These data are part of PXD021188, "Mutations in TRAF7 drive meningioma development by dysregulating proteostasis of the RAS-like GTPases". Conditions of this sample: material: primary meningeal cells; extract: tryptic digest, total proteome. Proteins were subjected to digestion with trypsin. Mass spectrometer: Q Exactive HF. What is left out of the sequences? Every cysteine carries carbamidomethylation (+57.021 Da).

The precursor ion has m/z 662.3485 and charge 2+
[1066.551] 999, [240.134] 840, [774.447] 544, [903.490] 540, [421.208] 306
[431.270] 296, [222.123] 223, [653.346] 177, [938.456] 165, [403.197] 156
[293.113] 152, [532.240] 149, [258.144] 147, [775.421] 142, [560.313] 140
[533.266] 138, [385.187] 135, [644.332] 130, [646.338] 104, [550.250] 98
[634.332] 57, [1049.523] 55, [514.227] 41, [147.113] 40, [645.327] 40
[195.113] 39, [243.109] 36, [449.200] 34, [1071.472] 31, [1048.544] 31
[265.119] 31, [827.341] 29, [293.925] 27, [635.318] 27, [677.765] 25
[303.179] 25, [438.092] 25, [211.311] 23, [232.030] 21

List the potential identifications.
{"EKYEITEQRK": "high"}

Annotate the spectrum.
147.113 -> y1, 431.270 -> y3, 560.313 -> y4, 774.447 -> y6, 903.490 -> y7, 1066.551 -> y8, 258.144 -> b2, 421.208 -> b3, 550.250 -> b4, 644.332 -> y5-NH3, 1048.544 -> y8-H2O, 1049.523 -> y8-NH3, 240.134 -> b2-H2O, 403.197 -> b3-H2O, 532.240 -> b4-H2O, 645.327 -> b5-H2O, 653.346 -> precursor-H2O++, 265.119 -> internal-YE-CO, 293.113 -> internal-YE

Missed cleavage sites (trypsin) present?
The missed-cleavage count is 2, with no cut after K2 and R9.

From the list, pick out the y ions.
y1, y3, y4, y6, y7 and y8.

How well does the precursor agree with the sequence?
Theoretical m/z 662.3488; mass error -0.4 ppm.